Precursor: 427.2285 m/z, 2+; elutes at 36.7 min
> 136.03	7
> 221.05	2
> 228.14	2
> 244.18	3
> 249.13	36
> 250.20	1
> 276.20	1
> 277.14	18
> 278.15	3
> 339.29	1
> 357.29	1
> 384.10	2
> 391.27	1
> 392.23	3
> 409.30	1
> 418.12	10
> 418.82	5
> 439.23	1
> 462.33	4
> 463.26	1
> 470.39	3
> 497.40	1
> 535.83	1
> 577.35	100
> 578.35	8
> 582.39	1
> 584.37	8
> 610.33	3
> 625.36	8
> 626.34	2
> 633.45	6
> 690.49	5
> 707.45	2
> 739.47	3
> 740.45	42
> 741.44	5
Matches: {"IYDAIMK": "99%"}
Mods: none; Elemental formula: C39H64N8O11S; Theoretical neutral mass: 852.4415 Da; Explained intensity: 79%; Bonds covered: 6 of 6; Source protein: 2,3-bisphosphoglycerate-independent phosphoglycerate mutase (gpmI, A0A1M5QFC0); Protein positions: 428-434; Protein's organism: Butyrivibrio fibrisolvens; Measured neutral mass: 852.442 Da; Residues the ladder does not order: none
Identified fragments: 577.35 y5, 740.45 y6, 249.13 a2, 277.14 b2, 418.12 parent-H2O²⁺, 578.35 y5 isotope, 136.03 imm(Y), 741.44 y6 isotope, 462.33 y4, 392.23 b3, 278.15 y2, 707.45 b6, 391.27 y3

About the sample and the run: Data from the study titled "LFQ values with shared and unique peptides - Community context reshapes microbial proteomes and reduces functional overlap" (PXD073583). Conditions of this sample: medium: YCFA medium. The protease here was trypsin. Fragment ions were generated by CID. Low-resolution MS/MS; allow 0.5 m/z on fragment masses.